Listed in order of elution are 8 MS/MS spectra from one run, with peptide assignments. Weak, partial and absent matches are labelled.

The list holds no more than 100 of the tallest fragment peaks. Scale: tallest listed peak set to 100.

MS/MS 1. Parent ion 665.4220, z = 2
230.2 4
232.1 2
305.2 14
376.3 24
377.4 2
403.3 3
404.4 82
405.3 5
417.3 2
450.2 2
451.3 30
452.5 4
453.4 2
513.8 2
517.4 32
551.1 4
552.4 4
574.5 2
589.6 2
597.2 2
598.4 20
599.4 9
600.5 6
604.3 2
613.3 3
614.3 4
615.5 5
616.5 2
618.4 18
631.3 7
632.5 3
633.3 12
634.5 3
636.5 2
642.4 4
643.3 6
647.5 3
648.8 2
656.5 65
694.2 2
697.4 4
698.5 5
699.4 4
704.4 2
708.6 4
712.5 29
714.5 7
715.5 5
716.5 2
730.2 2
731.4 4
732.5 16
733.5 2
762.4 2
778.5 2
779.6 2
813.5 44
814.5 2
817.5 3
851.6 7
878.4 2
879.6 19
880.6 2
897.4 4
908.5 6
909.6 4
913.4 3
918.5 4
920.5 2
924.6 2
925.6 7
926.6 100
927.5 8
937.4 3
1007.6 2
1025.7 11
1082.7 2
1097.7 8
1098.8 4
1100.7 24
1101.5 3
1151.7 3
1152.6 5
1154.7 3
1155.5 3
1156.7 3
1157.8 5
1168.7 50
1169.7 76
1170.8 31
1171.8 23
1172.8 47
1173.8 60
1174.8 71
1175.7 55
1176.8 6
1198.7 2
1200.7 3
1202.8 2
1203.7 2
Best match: (tmtpro)-VLGFGTK(tmtpro) (prob. 70%)
Fragment assignments:
- 376.3: a1
- 404.4: b1
- 405.3: b1 M+1
- 451.3: y1
- 452.5: y1 M+1
- 517.4: b2
- 552.4: y2
- 656.5: parent-H2O^2
- 778.5: b5
- 813.5: y5
- 814.5: y5 M+1
- 851.6: a6
- 879.6: b6
- 880.6: b6 M+1
- 908.5: y6-H2O
- 926.6: y6
- 927.5: y6 M+1

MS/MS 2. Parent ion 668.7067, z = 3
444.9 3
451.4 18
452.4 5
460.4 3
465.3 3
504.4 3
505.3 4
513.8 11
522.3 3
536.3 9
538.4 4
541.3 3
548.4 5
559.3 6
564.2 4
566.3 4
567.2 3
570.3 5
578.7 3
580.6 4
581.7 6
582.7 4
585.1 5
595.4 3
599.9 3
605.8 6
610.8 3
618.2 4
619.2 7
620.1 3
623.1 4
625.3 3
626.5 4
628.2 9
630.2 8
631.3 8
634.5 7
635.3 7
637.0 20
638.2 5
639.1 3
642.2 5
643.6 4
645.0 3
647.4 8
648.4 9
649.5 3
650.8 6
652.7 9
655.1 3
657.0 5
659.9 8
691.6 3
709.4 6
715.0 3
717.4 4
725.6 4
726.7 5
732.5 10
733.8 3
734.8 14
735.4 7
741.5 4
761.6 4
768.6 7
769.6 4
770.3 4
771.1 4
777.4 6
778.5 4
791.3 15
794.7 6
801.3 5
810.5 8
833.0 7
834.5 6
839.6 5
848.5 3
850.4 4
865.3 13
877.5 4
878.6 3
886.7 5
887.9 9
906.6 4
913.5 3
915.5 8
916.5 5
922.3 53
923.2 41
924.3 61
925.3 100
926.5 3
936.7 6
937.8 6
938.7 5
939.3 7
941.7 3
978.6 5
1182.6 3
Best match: (tmtpro)-C(cam)K(tmtpro)EIAEELFTR (prob. 90%)
Cleavages seen: 5 of 10
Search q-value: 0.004
Fragment assignments:
- 465.3: b1
- 513.8: b3^2
- 536.3: y4
- 648.4: y5-NH3
- 649.5: y5-NH3 M+1
- 734.8: b7^2
- 791.3: b8^2
- 865.3: b9^2 or y7
- 915.5: b10^2
- 978.6: y8

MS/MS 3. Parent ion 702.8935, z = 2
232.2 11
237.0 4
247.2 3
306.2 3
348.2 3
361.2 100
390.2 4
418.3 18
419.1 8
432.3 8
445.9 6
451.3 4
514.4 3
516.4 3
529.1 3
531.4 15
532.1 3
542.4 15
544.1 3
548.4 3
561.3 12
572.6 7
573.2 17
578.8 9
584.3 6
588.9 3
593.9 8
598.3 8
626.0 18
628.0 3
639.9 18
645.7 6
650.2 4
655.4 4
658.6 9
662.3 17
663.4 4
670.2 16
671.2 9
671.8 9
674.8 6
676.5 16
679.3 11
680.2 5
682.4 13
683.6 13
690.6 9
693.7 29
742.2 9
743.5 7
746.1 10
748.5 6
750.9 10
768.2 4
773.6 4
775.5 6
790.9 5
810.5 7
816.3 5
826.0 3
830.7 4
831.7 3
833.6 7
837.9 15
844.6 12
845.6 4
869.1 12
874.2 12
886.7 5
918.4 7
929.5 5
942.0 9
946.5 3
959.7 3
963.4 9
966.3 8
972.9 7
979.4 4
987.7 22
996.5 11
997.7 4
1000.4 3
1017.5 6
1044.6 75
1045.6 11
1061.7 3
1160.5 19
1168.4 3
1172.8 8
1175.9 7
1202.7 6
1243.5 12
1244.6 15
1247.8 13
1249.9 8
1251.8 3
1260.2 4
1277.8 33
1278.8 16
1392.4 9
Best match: (tmtpro)-ILPDSVDWR (prob. 98%)
Cleavages seen: 6 of 8
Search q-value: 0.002
Fragment assignments:
- 361.2: y2
- 418.3: b1
- 531.4: b2
- 662.3: y5
- 663.4: y5 M+1
- 693.7: parent-H2O^2
- 743.5: b4
- 830.7: b5
- 831.7: b5 M+1
- 929.5: b6
- 1044.6: b7
- 1045.6: b7 M+1
- 1202.7: a8

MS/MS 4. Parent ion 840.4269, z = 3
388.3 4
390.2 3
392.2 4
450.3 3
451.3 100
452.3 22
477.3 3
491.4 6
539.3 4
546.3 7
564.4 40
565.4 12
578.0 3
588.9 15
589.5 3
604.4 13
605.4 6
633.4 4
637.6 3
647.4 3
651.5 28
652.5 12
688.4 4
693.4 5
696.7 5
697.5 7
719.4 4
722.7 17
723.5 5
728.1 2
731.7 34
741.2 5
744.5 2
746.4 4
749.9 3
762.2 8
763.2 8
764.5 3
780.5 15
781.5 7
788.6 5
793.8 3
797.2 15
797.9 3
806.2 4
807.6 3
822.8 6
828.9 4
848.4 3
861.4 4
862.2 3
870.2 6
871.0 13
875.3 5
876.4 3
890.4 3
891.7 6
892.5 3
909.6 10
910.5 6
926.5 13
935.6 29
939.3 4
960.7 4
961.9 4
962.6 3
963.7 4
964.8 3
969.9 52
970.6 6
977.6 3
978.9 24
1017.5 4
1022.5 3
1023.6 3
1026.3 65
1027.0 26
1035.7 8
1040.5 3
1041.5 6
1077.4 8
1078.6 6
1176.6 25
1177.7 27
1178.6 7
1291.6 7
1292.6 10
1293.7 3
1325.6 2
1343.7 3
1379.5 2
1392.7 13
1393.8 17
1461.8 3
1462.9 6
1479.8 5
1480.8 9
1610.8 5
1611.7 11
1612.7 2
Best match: (tmtpro)-SVLDQDDVDTSMEESLK(tmtpro) (prob. 99%)
Cleavages seen: 15 of 16
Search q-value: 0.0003
Fragment assignments:
- 392.2: b1
- 451.3: y1
- 452.3: y1 M+1
- 491.4: b2
- 564.4: y2
- 565.4: y2 M+1
- 588.9: b8^2
- 604.4: b3
- 605.4: b3 M+1
- 633.4: y3-H2O
- 651.5: y3
- 652.5: y3 M+1
- 719.4: b4
- 731.7: b11-H2O^2
- 780.5: y4
- 781.5: y4 M+1
- 909.6: y5
- 910.5: y5 M+1
- 962.6: b6
- 969.9: b15-H2O^2
- 978.9: b15^2
- 1022.5: y6-H2O
- 1026.3: b16-H2O^2
- 1040.5: y6
- 1077.4: b7
- 1078.6: b7 M+1
- 1176.6: b8
- 1291.6: b9
- 1343.7: y9
- 1392.7: b10
- 1479.8: b11
- 1610.8: b12

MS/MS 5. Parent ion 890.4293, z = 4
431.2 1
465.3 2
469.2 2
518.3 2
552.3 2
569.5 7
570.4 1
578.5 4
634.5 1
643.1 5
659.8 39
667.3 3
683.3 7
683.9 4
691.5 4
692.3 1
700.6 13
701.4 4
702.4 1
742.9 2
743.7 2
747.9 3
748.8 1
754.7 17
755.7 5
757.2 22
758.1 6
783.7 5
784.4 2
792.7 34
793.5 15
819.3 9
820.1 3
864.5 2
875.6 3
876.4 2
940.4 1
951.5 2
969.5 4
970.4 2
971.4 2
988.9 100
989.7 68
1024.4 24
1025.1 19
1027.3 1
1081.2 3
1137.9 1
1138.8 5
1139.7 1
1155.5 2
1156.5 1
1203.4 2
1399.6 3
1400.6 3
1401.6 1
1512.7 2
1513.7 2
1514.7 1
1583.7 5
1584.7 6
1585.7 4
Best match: (tmtpro)-C(cam)SDSQSWEDIAPEIEPC(cam)AENRLDTK(tmtpro) (prob. 99%)
Cleavages seen: 8 of 24
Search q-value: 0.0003
Fragment assignments:
- 659.8: y14^3
- 683.3: y15^3
- 700.6: b9^2
- 754.7: y10^2
- 757.2: b10^2
- 792.7: b11^2
- 819.3: y11^2
- 875.6: y12^2
- 969.5: b6
- 970.4: b6 M+1
- 988.9: y14^2
- 1024.4: y15^2
- 1155.5: b7
- 1156.5: b7 M+1
- 1399.6: b9
- 1512.7: b10
- 1513.7: b10 M+1
- 1583.7: b11
- 1584.7: b11 M+1

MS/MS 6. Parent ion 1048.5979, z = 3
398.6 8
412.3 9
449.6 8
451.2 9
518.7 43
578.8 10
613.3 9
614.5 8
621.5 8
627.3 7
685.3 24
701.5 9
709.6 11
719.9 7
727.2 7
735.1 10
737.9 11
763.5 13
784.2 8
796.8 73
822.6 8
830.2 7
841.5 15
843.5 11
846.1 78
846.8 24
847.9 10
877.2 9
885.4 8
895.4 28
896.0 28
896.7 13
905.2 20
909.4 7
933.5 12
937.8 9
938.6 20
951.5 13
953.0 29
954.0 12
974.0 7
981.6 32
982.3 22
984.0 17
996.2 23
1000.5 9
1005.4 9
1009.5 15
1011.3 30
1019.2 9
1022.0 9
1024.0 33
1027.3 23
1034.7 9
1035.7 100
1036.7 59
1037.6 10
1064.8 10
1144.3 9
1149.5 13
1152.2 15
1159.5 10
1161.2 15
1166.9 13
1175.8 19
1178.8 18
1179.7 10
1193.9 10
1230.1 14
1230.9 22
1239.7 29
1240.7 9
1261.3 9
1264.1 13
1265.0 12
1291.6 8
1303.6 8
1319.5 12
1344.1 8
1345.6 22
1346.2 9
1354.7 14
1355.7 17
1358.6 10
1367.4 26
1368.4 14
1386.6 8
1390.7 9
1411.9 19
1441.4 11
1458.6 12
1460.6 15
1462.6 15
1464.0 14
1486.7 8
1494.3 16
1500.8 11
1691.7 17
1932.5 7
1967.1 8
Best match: (tmtpro)-K(tmtpro)ITINPGC(cam)VVVDGM(ox)PPGVSFK(tmtpro) (prob. 99%)
Cleavages seen: 11 of 20
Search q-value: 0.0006
Fragment assignments:
- 518.7: y7^2
- 709.6: a1
- 727.2: y11^2
- 796.8: b9^2
- 822.6: a2
- 841.5: y5
- 846.1: b10^2
- 938.6: y6
- 953.0: b12^2
- 981.6: b13^2
- 984.0: y16^2
- 1035.7: y7
- 1036.7: y7 M+1
- 1064.8: b4
- 1152.2: b16^2
- 1178.8: b5
- 1179.7: b5 M+1
- 1230.1: b18^2
- 1239.7: y9
- 1240.7: y9 M+1
- 1354.7: y10

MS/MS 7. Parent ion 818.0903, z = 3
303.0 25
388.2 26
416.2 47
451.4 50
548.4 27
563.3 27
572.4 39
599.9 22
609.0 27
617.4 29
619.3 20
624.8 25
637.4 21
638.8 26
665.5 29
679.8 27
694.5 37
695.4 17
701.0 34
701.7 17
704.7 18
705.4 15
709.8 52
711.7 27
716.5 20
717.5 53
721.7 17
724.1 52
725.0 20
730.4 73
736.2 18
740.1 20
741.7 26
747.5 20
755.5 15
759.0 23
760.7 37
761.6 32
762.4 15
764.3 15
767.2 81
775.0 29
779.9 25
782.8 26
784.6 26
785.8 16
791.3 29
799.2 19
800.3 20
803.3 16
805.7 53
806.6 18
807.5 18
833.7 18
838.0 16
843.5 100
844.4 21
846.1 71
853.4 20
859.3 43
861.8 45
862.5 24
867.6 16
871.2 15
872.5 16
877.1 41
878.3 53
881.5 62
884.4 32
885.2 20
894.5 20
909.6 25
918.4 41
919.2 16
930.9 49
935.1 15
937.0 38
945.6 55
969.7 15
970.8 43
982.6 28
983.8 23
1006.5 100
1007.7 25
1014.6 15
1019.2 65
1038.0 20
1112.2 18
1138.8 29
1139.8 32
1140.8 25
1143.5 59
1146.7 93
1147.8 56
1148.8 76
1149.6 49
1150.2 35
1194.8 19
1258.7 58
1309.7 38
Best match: (ac)-MELFQAK(tmtpro)DHYILQQGER (prob. 99%)
Cleavages seen: 13 of 16
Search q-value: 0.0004
Fragment assignments:
- 303.0: b2
- 388.2: a3
- 416.2: b3
- 563.3: b4 or y9-H2O^2
- 572.4: y9^2
- 617.4: y5
- 717.5: y15^3 or b15^3
- 724.1: b9^2
- 730.4: y6
- 805.7: b10^2
- 843.5: y7
- 844.4: y7 M+1
- 846.1: y11^2
- 861.8: b11^2
- 881.5: y12^2
- 909.6: b12-H2O^2
- 918.4: b12^2
- 945.6: y13^2
- 982.6: b13^2
- 1006.5: y8
- 1007.7: y8 M+1
- 1019.2: y14^2
- 1139.8: b16^2
- 1143.5: y9
- 1258.7: y10
- 1309.7: b8

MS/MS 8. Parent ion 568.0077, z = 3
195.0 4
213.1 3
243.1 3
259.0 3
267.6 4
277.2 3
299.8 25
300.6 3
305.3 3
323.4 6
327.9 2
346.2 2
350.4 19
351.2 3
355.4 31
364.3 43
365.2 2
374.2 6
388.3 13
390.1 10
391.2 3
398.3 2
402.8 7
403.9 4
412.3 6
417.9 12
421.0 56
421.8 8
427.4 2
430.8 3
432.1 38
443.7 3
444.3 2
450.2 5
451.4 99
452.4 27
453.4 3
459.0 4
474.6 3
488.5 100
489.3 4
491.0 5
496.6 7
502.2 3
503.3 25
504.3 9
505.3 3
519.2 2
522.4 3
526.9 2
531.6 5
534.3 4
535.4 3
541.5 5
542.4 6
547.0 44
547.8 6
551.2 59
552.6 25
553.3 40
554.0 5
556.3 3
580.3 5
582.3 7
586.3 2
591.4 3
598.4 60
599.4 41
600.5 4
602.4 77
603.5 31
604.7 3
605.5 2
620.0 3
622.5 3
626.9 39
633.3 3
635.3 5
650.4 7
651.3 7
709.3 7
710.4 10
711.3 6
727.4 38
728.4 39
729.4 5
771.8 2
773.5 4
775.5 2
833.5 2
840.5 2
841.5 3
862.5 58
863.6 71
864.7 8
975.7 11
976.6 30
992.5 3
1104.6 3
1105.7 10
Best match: (tmtpro)-ILAPYLEM(ox)K(tmtpro) (prob. 99%)
Cleavages seen: 7 of 8
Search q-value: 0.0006
Fragment assignments:
- 299.8: y2^2
- 350.4: b4^2
- 364.3: y3^2
- 421.0: y4^2
- 432.1: b5^2
- 451.4: y1
- 452.4: y1 M+1
- 488.5: b6^2
- 503.3: a2
- 551.2: y6^2
- 553.3: b7^2
- 586.3: y7^2
- 598.4: y2
- 602.4: b3
- 603.5: b3 M+1
- 710.4: y3-NH3
- 711.3: y3-NH3 M+1
- 727.4: y3
- 840.5: y4
- 862.5: b5
- 975.7: b6
- 1104.6: b7

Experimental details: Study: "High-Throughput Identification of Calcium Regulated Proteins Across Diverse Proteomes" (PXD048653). organism=Homo sapiens. The sample: strain: HEK293T; material: cell lysate, soluble fraction after heating; treatment: thermal gradient 42-62 °C (PISA); fraction: 3. Digest: trypsin. Fragment spectra were generated by CID and measured on Orbitrap Eclipse. Fragment m/z values are accurate only to about 0.5.